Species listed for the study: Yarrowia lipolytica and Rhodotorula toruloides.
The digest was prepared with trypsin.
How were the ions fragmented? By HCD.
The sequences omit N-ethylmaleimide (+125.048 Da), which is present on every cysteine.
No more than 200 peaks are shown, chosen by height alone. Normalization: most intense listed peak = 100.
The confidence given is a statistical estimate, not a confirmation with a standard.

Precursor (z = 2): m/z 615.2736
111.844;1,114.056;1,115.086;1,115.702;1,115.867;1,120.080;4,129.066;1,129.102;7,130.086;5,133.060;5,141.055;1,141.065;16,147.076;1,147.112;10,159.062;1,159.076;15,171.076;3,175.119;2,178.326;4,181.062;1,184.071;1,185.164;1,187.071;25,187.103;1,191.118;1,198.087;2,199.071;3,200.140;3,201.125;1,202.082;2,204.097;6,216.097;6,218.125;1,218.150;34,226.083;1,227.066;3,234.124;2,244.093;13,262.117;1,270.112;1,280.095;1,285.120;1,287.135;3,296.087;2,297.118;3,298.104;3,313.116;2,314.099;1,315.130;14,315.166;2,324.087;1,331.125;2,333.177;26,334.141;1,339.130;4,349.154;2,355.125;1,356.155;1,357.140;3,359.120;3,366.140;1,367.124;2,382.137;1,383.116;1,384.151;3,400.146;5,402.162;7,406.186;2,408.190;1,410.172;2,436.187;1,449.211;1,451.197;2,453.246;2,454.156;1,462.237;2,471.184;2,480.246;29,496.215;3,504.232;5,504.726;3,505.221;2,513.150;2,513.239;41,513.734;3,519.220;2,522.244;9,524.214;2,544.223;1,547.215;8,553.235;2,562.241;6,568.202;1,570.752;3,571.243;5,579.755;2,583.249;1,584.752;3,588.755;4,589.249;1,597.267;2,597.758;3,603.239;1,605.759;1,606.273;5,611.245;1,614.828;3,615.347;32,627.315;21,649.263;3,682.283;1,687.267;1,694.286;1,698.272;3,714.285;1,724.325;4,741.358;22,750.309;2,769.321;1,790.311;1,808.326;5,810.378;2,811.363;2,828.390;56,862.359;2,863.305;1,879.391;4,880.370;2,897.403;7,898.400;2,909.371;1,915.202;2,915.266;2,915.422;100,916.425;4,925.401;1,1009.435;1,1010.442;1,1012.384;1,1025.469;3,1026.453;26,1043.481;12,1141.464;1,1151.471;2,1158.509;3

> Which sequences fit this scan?
1) ADQSSNFFDAK	confident

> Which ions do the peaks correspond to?
915.422 is y8, 828.390 is y7, 513.239 is y9-H2O 2+, 218.150 is y2, 480.246 is y4, 333.177 is y3, 1026.453 is y9-NH3, 187.071 is b2, 741.358 is y6, 627.315 is y5, 159.076 is a2, 315.130 is b3, 244.093 is internal-DQ, 1043.481 is y9, 147.112 is y1, 522.244 is y9 2+, 897.403 is y8-H2O, 129.102 is y1-H2O, 402.162 is b4, 216.097 is internal-QS, 571.243 is y10-NH3 2+, 130.086 is y1-NH3, 606.273 is parent-H2O 2+, 916.425 is y8 isotope, 724.325 is y6-NH3, 120.080 is imm(F), 570.752 is y10-H2O 2+, 384.151 is b4-H2O, 287.135 is a3, 1158.509 is y10, 513.734 is y9-NH3 2+, 298.104 is b3-NH3, 1025.469 is y9-H2O, 297.118 is b3-H2O, 200.140 is y2-H2O, 750.309 is b7, 202.082 is internal-SN, 198.087 is internal-QS-H2O, 810.378 is y7-H2O, 524.214 is internal-NFFD, 331.125 is internal-DQS, 579.755 is y10 2+, 471.184 is b5-H2O, 410.172 is internal-FFD, 462.237 is y4-H2O, 811.363 is y7-NH3, 898.400 is y8-H2O isotope, 234.124 is internal-NF-CO, 313.116 is internal-DQS-H2O, 349.154 is internal-SNF, 406.186 is y7-NH3 2+, 315.166 is y3-H2O, 449.211 is y8-H2O 2+, 603.239 is b6, 201.125 is y2-NH3, 262.117 is internal-NF, 184.071 is internal-SN-H2O, 334.141 is internal-FDA

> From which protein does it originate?
fructose-2,6-bisphosphate 2-phosphatase (AAT19DRAFT_15195, A0A2T0A6I4, Rhodotorula toruloides), residues 268 to 278 (other genes whose proteins hold it: 3).